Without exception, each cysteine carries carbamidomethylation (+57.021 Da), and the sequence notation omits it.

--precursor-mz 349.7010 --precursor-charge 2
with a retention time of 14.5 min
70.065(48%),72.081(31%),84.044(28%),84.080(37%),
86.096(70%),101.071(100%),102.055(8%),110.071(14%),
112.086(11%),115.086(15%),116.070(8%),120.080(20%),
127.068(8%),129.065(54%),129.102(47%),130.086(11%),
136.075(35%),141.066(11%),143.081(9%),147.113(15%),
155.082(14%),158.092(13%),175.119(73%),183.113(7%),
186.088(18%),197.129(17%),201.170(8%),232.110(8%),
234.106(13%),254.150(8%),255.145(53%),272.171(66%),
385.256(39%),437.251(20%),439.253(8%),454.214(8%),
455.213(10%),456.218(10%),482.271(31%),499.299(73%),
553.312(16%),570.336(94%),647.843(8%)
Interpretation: GAANLPR
Posterior probability: 98%
Mods: none
Molecular formula: C29H51N11O9
Precursor mass error: +0.5 ppm
Share of listed intensity explained: 65%
Cleavages seen: 5 of 6
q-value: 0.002
Protein match: DNA topoisomerase I (TGME49_234360, S8F040)
Location: 126-132
Species: Toxoplasma gondii
Precursor neutral mass: 697.387 Da
Interpreted peaks: imm P 70.065, imm L/I 86.096, a2 101.071, imm R-NH3 112.086, AA-CO internal 115.086, b2 129.065, AA internal 143.081, y1-NH3 158.092, y1 175.119, AN internal 186.088, y2-NH3 255.145, y2 272.171, y3 385.256, y4-NH3 482.271, y4 499.299, y5-NH3 553.312, y5 570.336

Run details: The sample derives from Toxoplasma gondii ME49. Recorded for this sample: strain: ME49; extract: in-gel tryptic digest. The digesting enzyme was trypsin. Spectra from Orbitrap Eclipse.